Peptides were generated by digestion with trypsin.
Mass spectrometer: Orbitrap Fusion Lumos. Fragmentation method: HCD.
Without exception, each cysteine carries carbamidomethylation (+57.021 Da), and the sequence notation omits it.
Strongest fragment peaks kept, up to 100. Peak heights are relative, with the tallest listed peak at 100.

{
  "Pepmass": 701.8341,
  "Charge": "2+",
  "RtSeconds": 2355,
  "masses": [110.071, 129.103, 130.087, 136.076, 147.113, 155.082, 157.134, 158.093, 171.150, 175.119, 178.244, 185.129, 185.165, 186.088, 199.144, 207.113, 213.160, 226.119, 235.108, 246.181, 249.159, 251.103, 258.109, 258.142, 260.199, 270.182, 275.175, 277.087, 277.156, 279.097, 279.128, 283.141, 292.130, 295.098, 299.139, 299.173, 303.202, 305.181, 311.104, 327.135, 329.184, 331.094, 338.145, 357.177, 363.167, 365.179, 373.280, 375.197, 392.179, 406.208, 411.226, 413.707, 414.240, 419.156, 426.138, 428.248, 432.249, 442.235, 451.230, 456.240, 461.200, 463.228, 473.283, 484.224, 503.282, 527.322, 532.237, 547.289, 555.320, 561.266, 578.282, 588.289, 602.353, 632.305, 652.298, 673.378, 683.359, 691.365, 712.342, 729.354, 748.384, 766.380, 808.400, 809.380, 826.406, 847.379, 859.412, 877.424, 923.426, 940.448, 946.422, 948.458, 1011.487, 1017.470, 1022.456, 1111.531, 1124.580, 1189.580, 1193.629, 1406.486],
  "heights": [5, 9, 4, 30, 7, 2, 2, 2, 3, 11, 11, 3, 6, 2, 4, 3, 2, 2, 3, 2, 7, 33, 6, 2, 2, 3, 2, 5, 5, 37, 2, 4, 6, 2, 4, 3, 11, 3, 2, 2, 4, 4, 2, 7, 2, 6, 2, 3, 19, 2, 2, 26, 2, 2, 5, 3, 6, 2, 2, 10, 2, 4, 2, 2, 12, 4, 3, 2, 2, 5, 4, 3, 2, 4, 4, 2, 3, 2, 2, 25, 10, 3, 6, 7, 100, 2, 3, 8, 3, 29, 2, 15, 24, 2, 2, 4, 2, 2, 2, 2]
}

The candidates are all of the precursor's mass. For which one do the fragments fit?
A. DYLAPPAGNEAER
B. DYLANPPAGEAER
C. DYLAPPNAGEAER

B fits best.

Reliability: 0.99
Labelled peaks: 136.076 imm(Y), 157.134 internal LA-CO, 158.093 y1-NH3, 175.119 y1, 185.129 internal LA, 186.088 internal AN, 226.119 internal PAG, 249.159 internal YL-CO, 251.103 a2, 258.109 internal AGE, 277.156 internal YL, 279.097 b2, 283.141 internal ANP, 299.173 internal LAN, 365.179 y7(2+), 375.197 y3, 392.179 b3, 413.707 y8(2+), 561.266 y5, 632.305 y6, 729.354 y7, 808.400 y8-H2O, 809.380 y8-NH3, 826.406 y8, 923.426 y9-NH3, 940.448 y9, 1011.487 y10, 1124.580 y11